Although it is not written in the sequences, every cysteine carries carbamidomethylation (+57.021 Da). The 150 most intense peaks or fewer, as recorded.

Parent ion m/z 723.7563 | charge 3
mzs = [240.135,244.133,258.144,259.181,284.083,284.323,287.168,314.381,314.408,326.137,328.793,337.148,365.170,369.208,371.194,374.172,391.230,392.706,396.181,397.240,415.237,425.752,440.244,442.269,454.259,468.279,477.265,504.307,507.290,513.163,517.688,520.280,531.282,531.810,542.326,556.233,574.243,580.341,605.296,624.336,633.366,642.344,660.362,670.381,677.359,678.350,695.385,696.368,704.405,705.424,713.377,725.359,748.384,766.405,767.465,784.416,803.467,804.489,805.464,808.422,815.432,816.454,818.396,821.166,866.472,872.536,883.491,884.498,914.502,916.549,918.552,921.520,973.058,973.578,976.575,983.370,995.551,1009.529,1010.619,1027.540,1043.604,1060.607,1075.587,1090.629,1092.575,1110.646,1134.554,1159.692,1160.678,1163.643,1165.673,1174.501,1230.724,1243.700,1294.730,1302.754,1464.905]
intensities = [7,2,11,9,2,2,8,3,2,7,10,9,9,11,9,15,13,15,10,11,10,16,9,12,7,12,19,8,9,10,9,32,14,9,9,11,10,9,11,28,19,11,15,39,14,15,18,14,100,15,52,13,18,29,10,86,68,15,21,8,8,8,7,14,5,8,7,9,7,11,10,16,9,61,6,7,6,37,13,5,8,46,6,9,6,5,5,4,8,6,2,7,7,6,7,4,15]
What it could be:
* IIPAIATSTAAVSGLVALEMIK, probability 0.99
PTMs: none | Elemental formula: C98H173N23O29S | Mass error: -0.9 ppm | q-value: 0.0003 | Protein: Ubiquitin-like modifier-activating enzyme 6 (Uba6, Q8C7R4) | Protein positions: 890-911 | Protein's organism: Mus musculus | Observed mass: 2168.247 Da | Order not shown by the fragments: I1-S8, T9-A10, M20-K22
Matched peaks: 240.135 internal-AVS-H2O, 258.144 internal-AVS, 374.172 internal-LEM, 391.230 y3, 520.280 y4, 580.341 y11^2, 633.366 y5, 704.405 y6, 767.465 b8, 803.467 y7, 914.502 y19-H2O^2, 916.549 y8, 973.578 y9, 1060.607 y10, 1159.692 y11, 1230.724 y12

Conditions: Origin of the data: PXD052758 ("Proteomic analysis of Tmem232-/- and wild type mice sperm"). The sample material stems from Mus musculus. The sample: material: sperm from caudal epididymis; time: 8 weeks old; multiplexed genotypes: Tmem232 knockout and wild type. Digestion protease: trypsin. Acquisition was done on timsTOF Pro. The software merged each recognised isotope cluster into one peak at charge 1.